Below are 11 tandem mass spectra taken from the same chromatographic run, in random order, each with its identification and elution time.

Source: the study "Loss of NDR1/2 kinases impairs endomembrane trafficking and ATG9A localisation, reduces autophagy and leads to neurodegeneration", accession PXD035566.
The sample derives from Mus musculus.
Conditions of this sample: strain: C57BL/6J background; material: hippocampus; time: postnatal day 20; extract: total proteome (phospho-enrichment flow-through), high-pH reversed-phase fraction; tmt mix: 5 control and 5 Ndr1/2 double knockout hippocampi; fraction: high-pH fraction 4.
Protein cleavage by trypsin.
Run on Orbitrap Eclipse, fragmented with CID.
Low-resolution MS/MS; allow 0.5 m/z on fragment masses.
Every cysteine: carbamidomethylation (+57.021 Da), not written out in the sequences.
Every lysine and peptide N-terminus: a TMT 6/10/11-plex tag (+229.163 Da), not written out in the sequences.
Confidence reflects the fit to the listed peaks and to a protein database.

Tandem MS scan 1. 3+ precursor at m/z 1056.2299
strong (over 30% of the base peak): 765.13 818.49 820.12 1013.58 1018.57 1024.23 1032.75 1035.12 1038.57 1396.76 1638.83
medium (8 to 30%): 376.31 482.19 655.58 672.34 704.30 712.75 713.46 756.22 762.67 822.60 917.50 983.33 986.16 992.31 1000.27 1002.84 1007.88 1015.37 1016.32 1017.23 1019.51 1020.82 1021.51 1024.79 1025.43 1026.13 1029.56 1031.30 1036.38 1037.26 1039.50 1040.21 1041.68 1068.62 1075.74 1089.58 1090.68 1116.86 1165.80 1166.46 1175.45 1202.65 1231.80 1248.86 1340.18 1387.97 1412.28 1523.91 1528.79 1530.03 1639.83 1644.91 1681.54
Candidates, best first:
1. LLHMESQLQDVDPGGDLATVNSQLK	0.99
Ions assigned: 376.31 is y1 | 655.58 is b9 2+ | 704.30 is y4 | 762.67 is b11 2+ | 765.13 is y13 2+ | 818.49 is y5 | 820.12 is b12 2+ | 822.60 is y14 2+ | 917.50 is y6 | 983.33 is b16 2+ | 1018.57 is y7 | 1019.51 is y7 13C | 1068.62 is b7 | 1089.58 is y8 | 1175.45 is b20 2+ | 1202.65 is y9 | 1523.91 is b11 | 1528.79 is y13 | 1638.83 is b12 | 1639.83 is b12 13C
Recorded at 123.2 min

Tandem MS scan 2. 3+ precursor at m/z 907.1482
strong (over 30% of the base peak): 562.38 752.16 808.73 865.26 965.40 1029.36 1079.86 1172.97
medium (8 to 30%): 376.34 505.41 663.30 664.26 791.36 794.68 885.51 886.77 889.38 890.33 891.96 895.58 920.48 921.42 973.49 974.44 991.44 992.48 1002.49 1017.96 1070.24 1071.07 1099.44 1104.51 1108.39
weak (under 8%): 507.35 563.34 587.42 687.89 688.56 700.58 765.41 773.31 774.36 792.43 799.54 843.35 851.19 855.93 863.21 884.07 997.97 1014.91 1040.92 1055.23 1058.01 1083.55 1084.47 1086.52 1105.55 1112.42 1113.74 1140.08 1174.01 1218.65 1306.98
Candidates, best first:
1. IHEEFGAVFDQLIAEQTGEK	0.99
Ions assigned: 376.34 is y1 | 505.41 is y2 | 507.35 is b7 2+ | 562.38 is y3 | 563.34 is y3 13C | 663.30 is y4 | 687.89 is b10 2+ | 752.16 is b11 2+ | 791.36 is y5 | 792.43 is y5 13C | 799.54 is b12-H2O 2+ | 808.73 is b12 2+ | 865.26 is b13 2+ | 885.51 is b5 | 889.38 is y14 2+ | 891.96 is b14-NH3 2+ or b14-H2O 2+ | 920.48 is y6 | 921.42 is y6 13C | 965.40 is b15 2+ | 973.49 is y7-H2O | 974.44 is y7-NH3 | 991.44 is y7 | 992.48 is y7 13C | 1029.36 is b16 2+ | 1079.86 is b17 2+ | 1086.52 is y8-H2O | 1104.51 is y8 | 1105.55 is y8 13C | 1108.39 is b18 2+ | 1172.97 is b19 2+
Recorded at 141.5 min

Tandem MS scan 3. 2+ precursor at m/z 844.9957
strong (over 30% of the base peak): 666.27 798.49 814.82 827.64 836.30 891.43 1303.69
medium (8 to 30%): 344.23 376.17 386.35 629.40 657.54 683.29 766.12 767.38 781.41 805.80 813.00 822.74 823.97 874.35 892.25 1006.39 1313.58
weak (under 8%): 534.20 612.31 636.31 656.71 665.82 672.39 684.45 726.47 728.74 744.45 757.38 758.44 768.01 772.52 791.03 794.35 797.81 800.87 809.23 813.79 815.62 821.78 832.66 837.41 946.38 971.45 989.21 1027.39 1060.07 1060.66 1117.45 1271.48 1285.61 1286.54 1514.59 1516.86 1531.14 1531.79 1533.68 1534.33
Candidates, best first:
1. RPAEDYVPRK	0.99
Ions assigned: 376.17 is y1 | 386.35 is b1 | 612.31 is y3-NH3 | 629.40 is y3 | 657.54 is b9 2+ | 666.27 is b4-NH3 | 683.29 is b4 | 684.45 is b4 13C | 781.41 is b5-NH3 | 798.49 is b5 | 836.30 is precursor-H2O 2+ | 874.35 is y5-NH3 | 891.43 is y5 | 892.25 is y5 13C | 1006.39 is y6 | 1060.66 is b7 | 1117.45 is y7-H2O | 1286.54 is y9-NH3 | 1303.69 is y9 | 1313.58 is b9
Recorded at 37.1 min

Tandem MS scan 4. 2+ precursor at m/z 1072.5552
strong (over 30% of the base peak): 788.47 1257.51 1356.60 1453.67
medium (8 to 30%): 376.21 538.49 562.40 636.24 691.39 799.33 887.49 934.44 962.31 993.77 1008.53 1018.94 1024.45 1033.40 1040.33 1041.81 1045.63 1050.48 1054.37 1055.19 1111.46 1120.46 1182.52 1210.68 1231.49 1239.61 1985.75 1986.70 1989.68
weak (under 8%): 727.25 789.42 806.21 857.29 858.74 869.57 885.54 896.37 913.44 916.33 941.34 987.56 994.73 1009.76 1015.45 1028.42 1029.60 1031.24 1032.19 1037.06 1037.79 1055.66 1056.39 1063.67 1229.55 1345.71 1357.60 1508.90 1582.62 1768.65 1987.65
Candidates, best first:
1. NYEYYASHVPESVK	0.99
Ions assigned: 376.21 is y1 | 562.40 is y3 | 636.24 is b3 | 691.39 is y4 | 727.25 is b10 2+ | 788.47 is y5 | 789.42 is y5 13C | 799.33 is b4 | 869.57 is y6-H2O | 887.49 is y6 | 934.44 is a5 | 962.31 is b5 | 1015.45 is b6-H2O | 1024.45 is y7 | 1033.40 is b6 | 1063.67 is precursor-H2O 2+ | 1111.46 is y8 | 1120.46 is b7 | 1182.52 is y9 | 1229.55 is a8 | 1239.61 is b8-H2O | 1257.51 is b8 | 1345.71 is y10 | 1356.60 is b9 | 1357.60 is b9 13C | 1453.67 is b10 | 1582.62 is b11 | 1768.65 is b13
Recorded at 77.0 min

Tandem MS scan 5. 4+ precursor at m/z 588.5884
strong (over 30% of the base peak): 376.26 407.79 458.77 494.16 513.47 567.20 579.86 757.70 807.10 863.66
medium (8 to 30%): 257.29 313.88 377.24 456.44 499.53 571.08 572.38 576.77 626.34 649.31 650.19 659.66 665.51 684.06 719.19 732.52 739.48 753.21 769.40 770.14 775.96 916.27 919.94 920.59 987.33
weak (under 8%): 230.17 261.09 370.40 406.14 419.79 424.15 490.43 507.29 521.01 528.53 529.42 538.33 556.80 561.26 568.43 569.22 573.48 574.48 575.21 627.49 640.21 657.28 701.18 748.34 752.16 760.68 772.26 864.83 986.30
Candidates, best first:
1. RSPEDLEQISEVLIHK	0.99
Ions assigned: 257.29 is y2 2+ | 313.88 is y3 2+ | 370.40 is y4 2+ | 376.26 is y1 | 377.24 is y1 13C | 407.79 is b5 2+ | 419.79 is y5 2+ | 513.47 is y2 | 626.34 is y3 | 627.49 is y3 13C | 649.31 is b9 2+ | 659.66 is b15 3+ | 684.06 is b10-H2O 2+ | 739.48 is y4 | 757.70 is b11 2+ | 769.40 is y11 2+ | 807.10 is b12 2+ | 863.66 is b13 2+ | 919.94 is b14 2+
Recorded at 108.7 min

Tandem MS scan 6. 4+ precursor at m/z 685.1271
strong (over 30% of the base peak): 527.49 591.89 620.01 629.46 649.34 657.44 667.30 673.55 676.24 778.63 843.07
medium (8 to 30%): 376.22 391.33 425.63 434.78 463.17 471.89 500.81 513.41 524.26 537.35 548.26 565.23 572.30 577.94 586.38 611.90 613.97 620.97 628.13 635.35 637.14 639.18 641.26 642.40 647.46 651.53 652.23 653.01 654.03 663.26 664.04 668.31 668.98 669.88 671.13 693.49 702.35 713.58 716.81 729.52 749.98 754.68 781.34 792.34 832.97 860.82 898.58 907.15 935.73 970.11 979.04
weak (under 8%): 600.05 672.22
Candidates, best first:
1. LGHDESGQEGLQQELELLRK	0.99
Ions assigned: 376.22 is y1 | 391.33 is b5 2+ | 434.78 is b6 2+ | 527.49 is b8 2+ | 537.35 is b3 | 591.89 is b9 2+ | 629.46 is y8 2+ | 652.23 is b4 | 749.98 is y10 2+ | 778.63 is y11 2+ | 781.34 is b5 | 843.07 is y12 2+ | 907.15 is y13 2+ | 935.73 is y14 2+ | 979.04 is y15 2+
Recorded at 100.5 min

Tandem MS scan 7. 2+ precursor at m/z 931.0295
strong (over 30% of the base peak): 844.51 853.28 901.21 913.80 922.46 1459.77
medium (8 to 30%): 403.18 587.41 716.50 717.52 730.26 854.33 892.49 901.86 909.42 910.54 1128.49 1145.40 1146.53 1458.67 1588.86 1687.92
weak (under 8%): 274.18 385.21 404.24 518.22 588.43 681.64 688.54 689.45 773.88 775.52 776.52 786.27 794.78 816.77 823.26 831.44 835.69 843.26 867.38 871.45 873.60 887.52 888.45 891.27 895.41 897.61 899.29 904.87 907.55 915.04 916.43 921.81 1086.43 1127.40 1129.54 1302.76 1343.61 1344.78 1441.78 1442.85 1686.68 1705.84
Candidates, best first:
1. KEPSTVSRDEVR	0.99
Ions assigned: 274.18 is y2 | 385.21 is y3-H2O | 403.18 is y3 | 404.24 is y3 13C | 518.22 is y4 | 587.41 is b1 | 588.43 is b1 13C | 688.54 is a2 | 716.50 is b2 | 717.52 is b2 13C | 730.26 is b9 2+ | 843.26 is y7-NH3 | 922.46 is precursor-H2O 2+ | 1127.40 is y10-H2O | 1128.49 is y10-NH3 | 1129.54 is y10-NH3 13C | 1145.40 is y10 | 1343.61 is b8 | 1441.78 is b9-NH3 | 1442.85 is b9-NH3 13C | 1458.67 is b9
Recorded at 28.3 min

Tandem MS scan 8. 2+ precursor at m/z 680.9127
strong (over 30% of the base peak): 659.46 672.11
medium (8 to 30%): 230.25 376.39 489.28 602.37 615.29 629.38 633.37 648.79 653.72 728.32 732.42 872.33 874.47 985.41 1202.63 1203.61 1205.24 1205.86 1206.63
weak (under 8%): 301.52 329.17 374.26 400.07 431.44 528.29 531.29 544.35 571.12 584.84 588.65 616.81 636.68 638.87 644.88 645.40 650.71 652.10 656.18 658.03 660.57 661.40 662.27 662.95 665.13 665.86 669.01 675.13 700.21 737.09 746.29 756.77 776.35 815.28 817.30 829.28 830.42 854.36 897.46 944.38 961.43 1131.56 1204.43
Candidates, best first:
1. AVNDVSGLK	0.99
Ions assigned: 376.39 is y1 | 400.07 is b2 | 489.28 is y2 | 528.29 is y3-H2O | 615.29 is y4-H2O | 629.38 is b4 | 633.37 is y4 | 672.11 is precursor-H2O 2+ | 728.32 is b5 | 732.42 is y5 | 815.28 is b6 | 830.42 is y6-NH3 | 854.36 is b7-H2O | 872.33 is b7 | 944.38 is y7-NH3 | 961.43 is y7 | 985.41 is b8
Recorded at 63.7 min

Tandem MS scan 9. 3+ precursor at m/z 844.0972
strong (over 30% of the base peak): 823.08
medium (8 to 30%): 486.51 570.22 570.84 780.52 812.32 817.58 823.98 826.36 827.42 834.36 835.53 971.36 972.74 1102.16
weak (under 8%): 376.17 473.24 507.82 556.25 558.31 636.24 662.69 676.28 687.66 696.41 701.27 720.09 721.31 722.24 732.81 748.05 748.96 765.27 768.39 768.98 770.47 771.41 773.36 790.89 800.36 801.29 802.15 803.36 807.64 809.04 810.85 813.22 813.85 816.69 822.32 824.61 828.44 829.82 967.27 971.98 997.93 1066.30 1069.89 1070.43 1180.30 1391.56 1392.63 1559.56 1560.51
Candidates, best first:
1. TNLYIHPAPDLATEEVSQM(ox)R	0.99
Ions assigned: 486.51 is b6 2+ | 558.31 is b3 | 570.22 is b8 2+ | 636.24 is y5 | 676.28 is b10 2+ | 696.41 is y12 2+ | 721.31 is b4 | 732.81 is b11 2+ | 765.27 is y6 | 768.39 is b12 2+ | 780.52 is y14 2+ | 834.36 is b5 | 971.36 is b6 | 1066.30 is y9 | 1391.56 is y12 | 1392.63 is y12 13C | 1559.56 is y14 | 1560.51 is y14 13C
Recorded at 83.7 min

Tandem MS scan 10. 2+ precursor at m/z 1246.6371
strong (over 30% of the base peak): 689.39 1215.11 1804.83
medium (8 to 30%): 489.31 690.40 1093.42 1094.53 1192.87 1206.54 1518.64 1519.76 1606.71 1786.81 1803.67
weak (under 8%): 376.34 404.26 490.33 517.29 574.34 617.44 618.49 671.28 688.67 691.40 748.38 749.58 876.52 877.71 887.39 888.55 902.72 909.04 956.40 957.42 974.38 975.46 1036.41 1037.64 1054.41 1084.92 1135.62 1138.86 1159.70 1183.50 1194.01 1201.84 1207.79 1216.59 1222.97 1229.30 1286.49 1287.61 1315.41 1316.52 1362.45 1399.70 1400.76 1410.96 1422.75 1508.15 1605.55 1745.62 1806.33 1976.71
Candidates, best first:
1. SSLGDPTSPSQLGCGAGSDLK	0.99
Ions assigned: 404.26 is b2 | 489.31 is y2 | 490.33 is y2 13C | 517.29 is b3 | 574.34 is b4 | 671.28 is b5-H2O | 689.39 is b5 | 690.40 is b5 13C | 748.38 is y5 | 876.52 is y7 | 887.39 is b7 | 956.40 is b8-H2O | 974.38 is b8 | 975.46 is b8 13C | 1036.41 is y8 | 1054.41 is b9-NH3 | 1093.42 is y9 | 1094.53 is y9 13C | 1206.54 is y10 | 1286.49 is b11 | 1287.61 is b11 13C | 1316.52 is y11-H2O | 1399.70 is b12 | 1518.64 is y13 | 1786.81 is y16-NH3 | 1803.67 is y16
Recorded at 84.9 min

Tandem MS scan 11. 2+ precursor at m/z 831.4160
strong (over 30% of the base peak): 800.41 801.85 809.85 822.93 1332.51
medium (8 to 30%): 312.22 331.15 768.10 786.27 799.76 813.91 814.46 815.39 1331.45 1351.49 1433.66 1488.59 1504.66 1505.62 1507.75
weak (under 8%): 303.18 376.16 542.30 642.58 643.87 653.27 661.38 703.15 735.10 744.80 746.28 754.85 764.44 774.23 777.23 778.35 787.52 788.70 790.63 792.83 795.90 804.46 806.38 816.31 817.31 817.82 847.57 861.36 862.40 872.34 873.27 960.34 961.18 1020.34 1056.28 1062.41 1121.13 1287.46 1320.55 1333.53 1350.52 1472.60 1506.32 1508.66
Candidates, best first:
1. TPNTFAVCTEHR	0.98
Ions assigned: 303.18 is a1 | 312.22 is y2 | 331.15 is b1 | 861.36 is b6 | 872.34 is y7 | 873.27 is y7 13C | 960.34 is b7 | 1331.45 is y11 | 1332.51 is b10-H2O | 1350.52 is b10
Recorded at 42.7 min